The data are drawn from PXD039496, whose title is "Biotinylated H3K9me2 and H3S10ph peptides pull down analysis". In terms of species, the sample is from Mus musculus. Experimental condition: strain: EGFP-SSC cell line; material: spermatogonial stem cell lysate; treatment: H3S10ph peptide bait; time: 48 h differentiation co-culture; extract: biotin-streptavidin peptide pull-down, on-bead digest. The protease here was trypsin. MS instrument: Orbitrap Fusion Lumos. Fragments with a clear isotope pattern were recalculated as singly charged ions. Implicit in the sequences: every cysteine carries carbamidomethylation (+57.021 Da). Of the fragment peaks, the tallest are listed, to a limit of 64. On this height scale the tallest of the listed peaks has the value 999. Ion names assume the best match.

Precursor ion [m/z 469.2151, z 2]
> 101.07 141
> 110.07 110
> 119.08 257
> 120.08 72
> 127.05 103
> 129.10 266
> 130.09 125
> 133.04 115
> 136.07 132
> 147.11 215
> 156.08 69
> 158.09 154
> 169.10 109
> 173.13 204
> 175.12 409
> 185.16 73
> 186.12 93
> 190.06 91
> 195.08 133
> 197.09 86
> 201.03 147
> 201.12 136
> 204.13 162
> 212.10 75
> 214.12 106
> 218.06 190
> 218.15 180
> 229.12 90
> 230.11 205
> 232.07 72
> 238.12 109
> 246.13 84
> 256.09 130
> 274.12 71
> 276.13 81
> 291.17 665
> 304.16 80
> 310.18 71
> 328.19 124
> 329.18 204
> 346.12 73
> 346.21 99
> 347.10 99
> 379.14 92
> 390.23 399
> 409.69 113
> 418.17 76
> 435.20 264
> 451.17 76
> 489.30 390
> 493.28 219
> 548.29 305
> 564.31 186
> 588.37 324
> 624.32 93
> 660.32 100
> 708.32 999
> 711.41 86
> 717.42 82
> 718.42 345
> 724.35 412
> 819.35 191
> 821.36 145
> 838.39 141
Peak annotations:
101.07 → imm Q
133.04 → imm C(cam)
158.09 → y1-NH3
175.12 → y1
212.10 → b2-H2O
230.11 → b2
304.16 → y2
409.69 → y6-H2O++
418.17 → y3-NH3
435.20 → y3
548.29 → y4
708.32 → y5
819.35 → y6-NH3
First choice: TQCIMER
Confidence: 99%
Mods: only the fixed ones | Formula: C36H64N12O13S2 | Theoretical neutral mass: 936.4157 Da | Intensity explained: 28% | Bonds covered: 5 of 6 | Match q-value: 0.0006 | From protein: URB2 ribosome biogenesis 2 homolog (S. cerevisiae) (Urb2, E9Q7L1) | Order not fixed by the main ion series: T1-Q2